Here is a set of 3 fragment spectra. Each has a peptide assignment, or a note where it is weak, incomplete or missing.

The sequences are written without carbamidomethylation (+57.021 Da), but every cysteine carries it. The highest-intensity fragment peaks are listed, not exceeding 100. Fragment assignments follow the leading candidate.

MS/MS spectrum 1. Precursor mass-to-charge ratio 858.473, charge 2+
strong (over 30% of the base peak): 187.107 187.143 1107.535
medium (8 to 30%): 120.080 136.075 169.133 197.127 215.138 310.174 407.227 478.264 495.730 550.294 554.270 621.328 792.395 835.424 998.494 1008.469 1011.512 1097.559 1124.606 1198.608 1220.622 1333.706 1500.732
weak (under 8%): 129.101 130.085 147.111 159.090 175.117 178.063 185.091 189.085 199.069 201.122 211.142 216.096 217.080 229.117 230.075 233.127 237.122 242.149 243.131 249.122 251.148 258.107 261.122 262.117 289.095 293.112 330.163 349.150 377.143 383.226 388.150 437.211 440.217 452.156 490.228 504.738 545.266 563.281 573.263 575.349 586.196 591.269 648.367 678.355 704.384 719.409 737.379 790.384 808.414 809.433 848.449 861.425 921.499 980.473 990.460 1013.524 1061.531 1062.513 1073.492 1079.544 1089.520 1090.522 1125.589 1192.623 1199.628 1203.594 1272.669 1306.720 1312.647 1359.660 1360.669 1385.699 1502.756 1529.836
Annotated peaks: y2 at 187.11, b11 at 1107.54, b12 at 1220.62, b13 at 1333.71, b10 at 1008.47, b10-H2O++ at 495.73, b8 at 792.40, b11++ at 554.27, b5 at 550.29, b6 at 621.33, internal LAG at 242.15, b10-H2O at 990.46, a11 at 1079.54, b2 at 251.15, b10++ at 504.74, b11-H2O 13C at 1090.52, y4 at 383.23, b11-H2O at 1089.52, a12 at 1192.62, b12-NH3 at 1203.59, b9++ at 440.22, b4 at 437.21, a10 at 980.47, b7 at 678.36, b11-H2O++ at 545.27
Possible peptides:
- HIADLAGNSEVILPVPA (confidence 99%)
Formula: C77H126N20O24
Monoisotopic mass: 1714.9254 Da
Bond coverage: 12 of 16
Protein: Alpha-enolase (ENO1, P06733)
Organism: Homo sapiens

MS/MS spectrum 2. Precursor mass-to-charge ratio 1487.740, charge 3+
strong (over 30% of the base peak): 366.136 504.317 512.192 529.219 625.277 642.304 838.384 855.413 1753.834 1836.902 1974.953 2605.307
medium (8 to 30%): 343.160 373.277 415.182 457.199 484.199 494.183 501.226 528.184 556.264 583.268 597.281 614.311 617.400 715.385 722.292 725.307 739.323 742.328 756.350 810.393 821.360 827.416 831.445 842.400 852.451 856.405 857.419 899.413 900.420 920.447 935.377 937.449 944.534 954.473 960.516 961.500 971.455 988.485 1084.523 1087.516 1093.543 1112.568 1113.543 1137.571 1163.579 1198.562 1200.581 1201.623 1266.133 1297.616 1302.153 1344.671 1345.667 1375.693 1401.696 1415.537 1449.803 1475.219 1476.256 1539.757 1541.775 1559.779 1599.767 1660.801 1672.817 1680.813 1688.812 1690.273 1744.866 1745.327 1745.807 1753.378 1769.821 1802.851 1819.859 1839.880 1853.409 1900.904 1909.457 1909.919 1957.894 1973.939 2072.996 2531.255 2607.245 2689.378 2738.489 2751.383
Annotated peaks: no ion series assigned
Possible peptides: no peptide assigned

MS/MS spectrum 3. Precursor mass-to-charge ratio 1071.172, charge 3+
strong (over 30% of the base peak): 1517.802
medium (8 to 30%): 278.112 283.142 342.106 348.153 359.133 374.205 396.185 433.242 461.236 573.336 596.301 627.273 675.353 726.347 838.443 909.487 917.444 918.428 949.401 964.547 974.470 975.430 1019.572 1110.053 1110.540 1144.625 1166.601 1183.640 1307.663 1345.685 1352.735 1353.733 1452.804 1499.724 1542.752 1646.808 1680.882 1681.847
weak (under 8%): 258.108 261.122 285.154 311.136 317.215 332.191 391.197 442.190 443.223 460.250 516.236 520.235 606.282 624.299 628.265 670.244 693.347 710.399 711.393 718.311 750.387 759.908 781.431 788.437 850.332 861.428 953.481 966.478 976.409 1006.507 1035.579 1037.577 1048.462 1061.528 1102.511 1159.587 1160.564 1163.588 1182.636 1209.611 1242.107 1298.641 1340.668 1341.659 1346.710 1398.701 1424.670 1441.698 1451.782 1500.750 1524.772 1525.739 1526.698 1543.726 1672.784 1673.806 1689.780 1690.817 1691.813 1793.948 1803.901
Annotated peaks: y9 at 838.44, y10 at 909.49, y19++ at 974.47, b3 at 359.13, y12 at 1166.60, y6 at 573.34, b9 at 949.40, y4 at 332.19, y5 at 460.25, y15-H2O at 1525.74, y11 at 1037.58, y8 at 781.43, y15 at 1543.73, y16 13C at 1691.81, y15-NH3 at 1526.70, y5-NH3 at 443.22, b10 at 1048.46, y16 at 1690.82, y7 at 710.40, y16-NH3 at 1673.81, y14-H2O at 1424.67, b8 at 850.33, y16-H2O at 1672.78
Possible peptides:
- WGDAGAEYVVESTGVFTT[Formyl]M[Oxidation]EKAGAHLQGGAK (confidence 40%)
- WGDAGAEYVVESTGVFT[Formyl]TM[Oxidation]EKAGAHLQGGAK (confidence 35%)
- WGDAGAEYVVESTGVFTTM[Oxidation]EK[Formyl]AGAHLQGGAK (confidence 10%)
Protein: Glyceraldehyde-3-phosphate dehydrogenase (GAPDH, P04406)
Organism: Homo sapiens

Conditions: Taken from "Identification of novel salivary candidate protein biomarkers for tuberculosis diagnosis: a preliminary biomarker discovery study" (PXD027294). Sample organism: Homo sapiens. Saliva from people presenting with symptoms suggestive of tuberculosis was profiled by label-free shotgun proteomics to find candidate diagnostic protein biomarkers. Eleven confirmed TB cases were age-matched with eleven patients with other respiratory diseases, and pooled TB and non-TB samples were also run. Experimental condition: material: saliva. Enzyme used for proteolysis: trypsin. Run on Q Exactive, fragmented with HCD.